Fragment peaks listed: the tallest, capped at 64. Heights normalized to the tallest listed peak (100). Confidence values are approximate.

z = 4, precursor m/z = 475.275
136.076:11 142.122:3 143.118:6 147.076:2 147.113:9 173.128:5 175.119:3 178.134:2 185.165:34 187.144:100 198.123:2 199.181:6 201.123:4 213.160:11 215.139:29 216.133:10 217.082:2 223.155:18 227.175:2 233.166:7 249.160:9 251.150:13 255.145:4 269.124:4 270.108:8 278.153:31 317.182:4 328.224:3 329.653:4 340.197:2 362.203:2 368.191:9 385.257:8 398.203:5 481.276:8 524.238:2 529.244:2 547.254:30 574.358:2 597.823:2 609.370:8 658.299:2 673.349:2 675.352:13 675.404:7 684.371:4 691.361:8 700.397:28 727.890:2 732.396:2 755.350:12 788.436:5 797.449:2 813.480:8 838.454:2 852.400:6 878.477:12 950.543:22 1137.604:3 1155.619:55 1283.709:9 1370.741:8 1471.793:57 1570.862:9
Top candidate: TLLVTSKPGNVIKPGDMK
Confidence: secure
PTMs: none | Calculated monoisotopic mass: 1897.0707 Da | Bonds covered: 11 of 17 | Protein match: DnaJ homolog subfamily A member 1 (NEMVEDRAFT_v1g241689, A7RZ26) | Neutral mass: 1897.071 Da | Order not fixed by the main ion series: T1-L2, P8-V11, P14-D16
Peak labels: 147.11 y1; 278.15 y2; 547.25 y5; 675.35 y6; 788.44 y7; 1155.62 y11; 1283.71 y12; 1370.74 y13; 1471.79 y14; 1570.86 y15; 215.14 b2; 328.22 b3; 529.24 y5-H2O; 1137.60 y11-H2O; 727.89 y14-NH3^2; 187.14 a2; 173.13 int. VT-CO; 185.17 int. LV-CO; 198.12 int. SK-H2O; 199.18 int. LL-CO; 201.12 int. VT; 213.16 int. LV; 216.13 int. SK; 227.18 int. LL; 269.12 int. PGN; 270.11 int. PGD; 317.18 int. TSK; 368.19 int. PGNV; 398.20 int. KPGD; 481.28 int. PGNVI; 609.37 int. PGNVIK

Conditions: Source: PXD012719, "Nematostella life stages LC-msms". Species of origin: Nematostella vectensis. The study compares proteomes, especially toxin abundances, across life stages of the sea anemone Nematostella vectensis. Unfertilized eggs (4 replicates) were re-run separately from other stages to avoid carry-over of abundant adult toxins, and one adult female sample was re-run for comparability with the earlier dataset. Enzymatic digestion was performed using trypsin. Instrument: Q Exactive. These are deconvoluted peaks, so an ion of higher charge, the precursor included, can appear at its 1+ m/z.